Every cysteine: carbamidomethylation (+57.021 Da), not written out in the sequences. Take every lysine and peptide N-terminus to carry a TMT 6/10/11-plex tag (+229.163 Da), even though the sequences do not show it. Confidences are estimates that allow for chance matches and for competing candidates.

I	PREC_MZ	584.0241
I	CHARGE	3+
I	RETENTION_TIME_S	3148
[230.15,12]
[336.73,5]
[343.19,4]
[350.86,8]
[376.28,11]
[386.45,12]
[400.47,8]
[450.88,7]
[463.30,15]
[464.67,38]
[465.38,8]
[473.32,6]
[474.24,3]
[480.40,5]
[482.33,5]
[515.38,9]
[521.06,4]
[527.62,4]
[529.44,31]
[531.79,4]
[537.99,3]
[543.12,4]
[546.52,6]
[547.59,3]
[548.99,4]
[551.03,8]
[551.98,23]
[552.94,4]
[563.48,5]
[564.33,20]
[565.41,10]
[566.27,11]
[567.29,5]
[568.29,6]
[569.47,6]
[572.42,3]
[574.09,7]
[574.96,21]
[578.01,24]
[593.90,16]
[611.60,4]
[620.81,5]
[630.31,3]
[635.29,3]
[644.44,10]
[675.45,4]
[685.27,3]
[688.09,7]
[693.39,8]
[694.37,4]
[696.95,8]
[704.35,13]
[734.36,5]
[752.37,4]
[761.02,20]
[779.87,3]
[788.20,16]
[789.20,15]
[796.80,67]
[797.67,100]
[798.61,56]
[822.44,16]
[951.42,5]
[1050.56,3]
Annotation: y1 at 376.28; y2 at 463.30; y3 at 564.33; y4 at 693.39; y5 at 822.44; y6 at 951.42; y7 at 1050.56; y8++ at 704.35; b1 at 343.19; b2++ at 350.86; b3++ at 400.47; b4++ at 464.67; b5++ at 529.44; b6++ at 593.90; b7++ at 644.44; b8++ at 688.09; parent-H2O+++ at 578.01; y3 M+1 at 565.41; y4 M+1 at 694.37
Candidates:
#1 LKVEEETSK (99%)
Mods: only the fixed ones
Formula: C69[13C]12H139N14[15N]3O24
Monoisotopic mass: 1749.0493 Da
Mass error: +0.7 ppm
Cleavages seen: 8 of 8
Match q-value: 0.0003
Source protein: S1 RNA-binding domain-containing protein 1 (SRBD1, Q8N5C6)
Taxon: Homo sapiens
Order taken from the database: none

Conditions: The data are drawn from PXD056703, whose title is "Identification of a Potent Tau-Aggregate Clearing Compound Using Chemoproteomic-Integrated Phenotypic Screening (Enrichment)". Origin (species): Homo sapiens. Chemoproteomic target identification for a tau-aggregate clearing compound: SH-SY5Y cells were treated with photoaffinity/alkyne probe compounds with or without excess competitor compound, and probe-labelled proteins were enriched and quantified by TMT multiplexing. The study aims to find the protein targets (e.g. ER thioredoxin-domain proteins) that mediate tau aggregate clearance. Recorded for this sample: strain: SH-SY5Y; material: cell lysate; extract: streptavidin enrichment of probe-labelled proteins. Enzyme used for proteolysis: trypsin. The instrument in this experiment was Orbitrap Fusion Lumos; ions were fragmented by CID. The fragment scans are low resolution (about ±0.5 m/z).